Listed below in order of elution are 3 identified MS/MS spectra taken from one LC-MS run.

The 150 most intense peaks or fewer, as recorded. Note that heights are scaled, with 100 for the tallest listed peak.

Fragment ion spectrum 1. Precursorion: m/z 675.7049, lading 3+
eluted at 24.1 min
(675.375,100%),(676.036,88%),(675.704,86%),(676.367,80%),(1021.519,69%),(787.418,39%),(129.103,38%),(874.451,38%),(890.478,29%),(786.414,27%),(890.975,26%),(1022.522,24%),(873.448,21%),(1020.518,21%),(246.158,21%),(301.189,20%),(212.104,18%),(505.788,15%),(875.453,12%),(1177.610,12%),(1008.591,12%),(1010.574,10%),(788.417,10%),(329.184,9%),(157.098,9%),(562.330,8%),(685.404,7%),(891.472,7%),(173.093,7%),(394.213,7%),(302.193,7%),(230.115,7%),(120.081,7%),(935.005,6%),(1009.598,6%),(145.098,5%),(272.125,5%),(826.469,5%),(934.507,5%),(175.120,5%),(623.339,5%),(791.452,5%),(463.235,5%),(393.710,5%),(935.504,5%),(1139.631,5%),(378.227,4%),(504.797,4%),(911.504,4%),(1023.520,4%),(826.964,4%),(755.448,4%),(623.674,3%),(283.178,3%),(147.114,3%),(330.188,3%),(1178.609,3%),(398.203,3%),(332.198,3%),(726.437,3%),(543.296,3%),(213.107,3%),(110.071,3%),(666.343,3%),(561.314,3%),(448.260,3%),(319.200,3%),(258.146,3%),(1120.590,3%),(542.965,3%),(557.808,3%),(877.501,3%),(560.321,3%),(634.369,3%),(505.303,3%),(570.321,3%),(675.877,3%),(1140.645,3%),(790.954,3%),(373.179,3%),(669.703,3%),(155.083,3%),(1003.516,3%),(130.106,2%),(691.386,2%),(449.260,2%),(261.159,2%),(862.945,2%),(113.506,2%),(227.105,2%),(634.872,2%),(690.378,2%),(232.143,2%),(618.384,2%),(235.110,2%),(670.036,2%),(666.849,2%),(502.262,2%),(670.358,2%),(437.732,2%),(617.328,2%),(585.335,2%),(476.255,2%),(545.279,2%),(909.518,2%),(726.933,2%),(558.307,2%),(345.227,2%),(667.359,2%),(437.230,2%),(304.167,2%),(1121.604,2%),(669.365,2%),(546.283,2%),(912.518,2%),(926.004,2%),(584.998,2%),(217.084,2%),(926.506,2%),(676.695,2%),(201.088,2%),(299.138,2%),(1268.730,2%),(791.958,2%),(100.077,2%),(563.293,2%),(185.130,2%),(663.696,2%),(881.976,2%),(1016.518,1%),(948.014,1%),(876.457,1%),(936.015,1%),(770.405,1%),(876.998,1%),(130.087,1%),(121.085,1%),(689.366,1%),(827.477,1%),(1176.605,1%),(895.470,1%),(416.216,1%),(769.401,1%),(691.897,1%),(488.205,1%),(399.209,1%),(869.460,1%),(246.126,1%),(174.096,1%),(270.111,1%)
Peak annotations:
mz,ion
147.114,y1
319.200,y3
618.384,y6
755.448,y7
378.227,y7²⁺
1008.591,y10
504.797,y10²⁺
1139.631,y11
570.321,y11²⁺
634.369,y12²⁺
726.437,y14²⁺
790.954,y15²⁺
826.469,y16²⁺
876.998,y17²⁺
584.998,y17³⁺
934.507,y18²⁺
623.339,y18³⁺
157.098,b2
272.125,b3
373.179,b4
1016.518,b10
130.087,y1-NH3
301.189,y3-H2O
561.314,y11-H2O²⁺
926.004,y18-NH3²⁺
895.470,b18-NH3²⁺
129.103,a2
669.365,precursor-H2O³⁺
669.703,precursor-NH3³⁺
675.375,precursor³⁺
110.071,imm(H)
130.106,a2 iso1
302.193,y3-H2O iso1
505.303,y10²⁺ iso1
585.335,y17³⁺ iso1
623.674,y18³⁺ iso1
634.872,y12²⁺ iso1
670.036,precursor-NH3³⁺ iso1
675.704,precursor³⁺ iso1
676.036,precursor³⁺ iso2
676.367,precursor³⁺ iso3
726.933,y14²⁺ iso1
791.452,y15²⁺ iso1
791.958,y15²⁺ iso2
826.964,y16²⁺ iso1
877.501,y17²⁺ iso1
926.506,y18-NH3²⁺ iso1
935.005,y18²⁺ iso1
935.504,y18²⁺ iso2
1009.598,y10 iso1
Peptide: GVDTAEALKMPGVHSVITAK as its M+1 isotope, 99%

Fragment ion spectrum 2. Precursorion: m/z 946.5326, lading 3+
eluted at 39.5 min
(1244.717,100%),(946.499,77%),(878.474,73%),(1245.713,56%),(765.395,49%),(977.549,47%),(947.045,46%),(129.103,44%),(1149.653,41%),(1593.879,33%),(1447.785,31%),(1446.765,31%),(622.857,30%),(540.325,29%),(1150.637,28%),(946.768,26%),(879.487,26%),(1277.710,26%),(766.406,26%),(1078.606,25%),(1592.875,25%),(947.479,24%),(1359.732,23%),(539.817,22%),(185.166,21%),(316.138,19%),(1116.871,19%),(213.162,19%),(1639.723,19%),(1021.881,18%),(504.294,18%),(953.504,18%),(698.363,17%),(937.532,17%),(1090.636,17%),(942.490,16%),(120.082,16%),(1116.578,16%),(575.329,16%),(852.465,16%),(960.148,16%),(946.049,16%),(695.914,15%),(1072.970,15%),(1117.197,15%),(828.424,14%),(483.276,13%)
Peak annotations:
mz,ion
765.395,y7
878.474,y8
977.549,y9
1090.636,y10
1244.717,y12
622.857,y12²⁺
1359.732,y13
1446.765,y14
213.162,b2
504.294,b9²⁺
1078.606,b10
539.817,b10²⁺
1149.653,b11
575.329,b11²⁺
1277.710,b12
695.914,b13²⁺
1592.875,b15
185.166,a2
120.082,imm(F)
1245.713,y12 iso1
1593.879,b15 iso1
Peptide: VLVLREPAEAAQLSDPGLVLGTFGEVR as its M+1 isotope, 90%

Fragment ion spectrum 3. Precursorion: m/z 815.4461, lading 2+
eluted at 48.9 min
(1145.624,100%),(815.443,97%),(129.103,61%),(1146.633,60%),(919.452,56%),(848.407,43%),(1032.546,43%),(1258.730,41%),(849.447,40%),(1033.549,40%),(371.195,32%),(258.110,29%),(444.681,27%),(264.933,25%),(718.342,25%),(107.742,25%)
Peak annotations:
mz,ion
848.407,y8
919.452,y9
1032.546,y10
1145.624,y11
258.110,b3
371.195,b4
1033.549,y10 iso1
1146.633,y11 iso1
Peptide: EAGLILLADAIEASSR as its M+1 isotope, 90%

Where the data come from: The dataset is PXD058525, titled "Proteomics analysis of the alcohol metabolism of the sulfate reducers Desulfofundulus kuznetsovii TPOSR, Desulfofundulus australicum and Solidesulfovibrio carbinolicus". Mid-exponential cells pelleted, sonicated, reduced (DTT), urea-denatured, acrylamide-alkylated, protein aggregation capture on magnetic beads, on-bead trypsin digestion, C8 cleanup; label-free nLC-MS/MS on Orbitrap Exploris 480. Recorded for this sample: material: cells; genotype: wild type; treatment: electron donor: ethanol; dose: 20 mM; medium: sulfate basal medium with cobalt and vitamin B12; time: mid-exponential phase. For digestion, trypsin was used. Fragment spectra were generated by HCD and measured on Orbitrap Exploris 480.